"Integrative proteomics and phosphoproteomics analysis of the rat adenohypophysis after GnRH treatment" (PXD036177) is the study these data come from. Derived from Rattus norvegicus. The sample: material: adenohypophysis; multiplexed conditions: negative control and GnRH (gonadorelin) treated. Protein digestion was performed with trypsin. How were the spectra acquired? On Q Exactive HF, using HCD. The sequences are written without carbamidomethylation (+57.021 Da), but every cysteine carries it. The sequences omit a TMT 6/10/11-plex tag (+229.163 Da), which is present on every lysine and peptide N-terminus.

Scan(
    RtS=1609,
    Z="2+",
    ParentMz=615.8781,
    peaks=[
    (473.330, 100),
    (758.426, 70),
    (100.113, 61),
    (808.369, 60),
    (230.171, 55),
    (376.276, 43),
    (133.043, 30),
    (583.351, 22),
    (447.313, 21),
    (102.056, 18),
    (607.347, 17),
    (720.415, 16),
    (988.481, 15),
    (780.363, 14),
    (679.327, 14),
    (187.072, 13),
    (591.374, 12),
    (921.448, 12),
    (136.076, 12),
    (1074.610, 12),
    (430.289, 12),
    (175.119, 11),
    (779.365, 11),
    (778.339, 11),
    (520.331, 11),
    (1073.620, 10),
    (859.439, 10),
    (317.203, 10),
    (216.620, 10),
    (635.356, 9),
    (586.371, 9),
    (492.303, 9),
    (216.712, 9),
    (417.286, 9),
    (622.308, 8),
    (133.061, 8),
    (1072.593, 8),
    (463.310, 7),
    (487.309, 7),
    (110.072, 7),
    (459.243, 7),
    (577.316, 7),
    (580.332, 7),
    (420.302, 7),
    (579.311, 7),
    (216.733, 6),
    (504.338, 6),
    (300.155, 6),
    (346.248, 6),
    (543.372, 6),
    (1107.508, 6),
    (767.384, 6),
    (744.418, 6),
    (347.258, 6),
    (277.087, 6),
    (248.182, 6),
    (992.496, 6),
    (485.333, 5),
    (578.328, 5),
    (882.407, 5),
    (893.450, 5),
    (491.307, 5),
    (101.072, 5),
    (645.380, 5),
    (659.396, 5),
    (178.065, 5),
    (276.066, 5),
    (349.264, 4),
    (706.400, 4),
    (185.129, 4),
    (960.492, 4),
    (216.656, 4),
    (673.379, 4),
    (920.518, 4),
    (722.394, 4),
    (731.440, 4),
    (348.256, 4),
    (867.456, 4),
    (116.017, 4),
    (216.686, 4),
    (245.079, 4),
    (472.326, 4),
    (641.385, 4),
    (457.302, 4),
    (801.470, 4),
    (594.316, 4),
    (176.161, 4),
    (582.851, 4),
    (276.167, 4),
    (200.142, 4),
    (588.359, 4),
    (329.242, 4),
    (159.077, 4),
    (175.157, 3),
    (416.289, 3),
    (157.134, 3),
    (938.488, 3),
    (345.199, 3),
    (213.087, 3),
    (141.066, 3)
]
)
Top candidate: SLGVGDPK (prob. 99%)
Formula: C49[13C]8H97N11[15N]2O16 | Error: +2.5 ppm | Intensity explained: 28% | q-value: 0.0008 | Precursor neutral mass: 1229.742 Da | Order not shown by the fragments: none
Peaks accounted for: {"intact tag": 230.17, "b1": 317.20, "y1": 376.28, "b2": 430.29, "y2": 473.33, "b3": 487.31, "y3": 588.36, "y4": 645.38, "b6": 758.43, "y6": 801.47}